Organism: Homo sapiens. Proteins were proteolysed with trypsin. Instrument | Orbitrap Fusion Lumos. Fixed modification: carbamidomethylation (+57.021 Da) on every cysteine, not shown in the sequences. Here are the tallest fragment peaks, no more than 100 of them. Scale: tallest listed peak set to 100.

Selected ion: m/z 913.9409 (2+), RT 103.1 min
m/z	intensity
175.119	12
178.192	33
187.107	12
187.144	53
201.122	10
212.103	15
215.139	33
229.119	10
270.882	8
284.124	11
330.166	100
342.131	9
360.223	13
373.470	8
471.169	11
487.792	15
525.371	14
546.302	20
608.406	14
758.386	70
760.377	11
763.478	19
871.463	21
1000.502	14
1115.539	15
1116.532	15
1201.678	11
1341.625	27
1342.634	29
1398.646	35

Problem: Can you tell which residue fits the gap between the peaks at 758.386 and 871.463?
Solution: The gap equals 113.077 and corresponds to leucine or isoleucine (L/I), which has a residue mass of 113.084.

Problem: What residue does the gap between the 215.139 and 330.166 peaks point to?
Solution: Observed difference: 115.027. Matching residue: aspartate (D). Residue mass: 115.027.

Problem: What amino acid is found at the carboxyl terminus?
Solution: The residue is lysine (K).

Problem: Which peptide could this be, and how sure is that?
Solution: TLDVGPEDELPDWAAAK
Reliability: 99%

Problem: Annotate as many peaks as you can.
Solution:
187.144: a2
201.122: y2-NH3
215.139: b2
229.119: LD internal
284.124: GPE internal
330.166: b3
342.131: PED internal
360.223: y4
471.169: PEDE internal
546.302: y5
758.386: y7
871.463: y8
1000.502: y9
1115.539: y10
1116.532: y10 isotope
1341.625: y12
1342.634: y12 isotope
1398.646: y13

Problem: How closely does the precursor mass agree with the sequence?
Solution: The calculated m/z comes out at 913.9440, for an error of -3.4 ppm.